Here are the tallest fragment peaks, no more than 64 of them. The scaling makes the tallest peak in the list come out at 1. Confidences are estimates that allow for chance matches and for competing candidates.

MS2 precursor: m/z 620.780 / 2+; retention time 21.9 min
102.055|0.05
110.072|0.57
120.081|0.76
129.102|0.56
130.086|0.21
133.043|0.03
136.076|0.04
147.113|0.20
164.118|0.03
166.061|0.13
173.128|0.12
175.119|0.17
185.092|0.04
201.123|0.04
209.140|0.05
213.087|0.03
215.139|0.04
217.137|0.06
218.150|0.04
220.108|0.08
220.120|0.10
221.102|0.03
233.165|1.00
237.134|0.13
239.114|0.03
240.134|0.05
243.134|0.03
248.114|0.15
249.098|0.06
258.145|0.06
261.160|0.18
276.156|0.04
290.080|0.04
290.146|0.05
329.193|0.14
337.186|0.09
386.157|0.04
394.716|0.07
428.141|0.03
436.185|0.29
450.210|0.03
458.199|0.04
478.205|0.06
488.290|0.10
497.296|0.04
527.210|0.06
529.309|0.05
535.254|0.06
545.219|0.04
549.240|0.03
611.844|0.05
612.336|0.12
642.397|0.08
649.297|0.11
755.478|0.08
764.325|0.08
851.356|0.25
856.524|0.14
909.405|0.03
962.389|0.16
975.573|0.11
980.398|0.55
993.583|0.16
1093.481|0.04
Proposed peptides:
#1 FIESDNVC(+57.02)EK | 99%
Modified residues: carbamidomethylation on C8
Calculated monoisotopic mass: 1239.5442 Da
Intensity explained: 57%
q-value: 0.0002
Stretches of unproven order: none
Ions assigned:
102.055|0.05 immonium E
110.072|0.57 none
120.081|0.76 immonium F
129.102|0.56 y1-H2O
130.086|0.21 y1-NH3
133.043|0.03 immonium C(cam)
136.076|0.04 none
147.113|0.20 y1
164.118|0.03 none
166.061|0.13 none
173.128|0.12 none
175.119|0.17 none
185.092|0.04 none
201.123|0.04 none
209.140|0.05 none
213.087|0.03 none
215.139|0.04 internal IE-CO
217.137|0.06 none
218.150|0.04 none
220.108|0.08 none
220.120|0.10 none
221.102|0.03 none
233.165|1.00 a2
237.134|0.13 none
239.114|0.03 none
240.134|0.05 none
243.134|0.03 internal IE
248.114|0.15 none
249.098|0.06 none
258.145|0.06 y2-H2O
261.160|0.18 b2
276.156|0.04 y2
290.080|0.04 internal C(+57.02)E
290.146|0.05 none
329.193|0.14 none
337.186|0.09 none
386.157|0.04 none
394.716|0.07 none
428.141|0.03 none
436.185|0.29 y3
450.210|0.03 none
458.199|0.04 none
478.205|0.06 none
488.290|0.10 none
497.296|0.04 none
527.210|0.06 none
529.309|0.05 none
535.254|0.06 y4
545.219|0.04 none
549.240|0.03 none
611.844|0.05 none
612.336|0.12 none
642.397|0.08 none
649.297|0.11 y5
755.478|0.08 none
764.325|0.08 y6
851.356|0.25 y7
856.524|0.14 none
909.405|0.03 none
962.389|0.16 y8-H2O
975.573|0.11 none
980.398|0.55 y8
993.583|0.16 none
1093.481|0.04 y9

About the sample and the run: Enzyme: trypsin. The instrument was Q Exactive HF-X.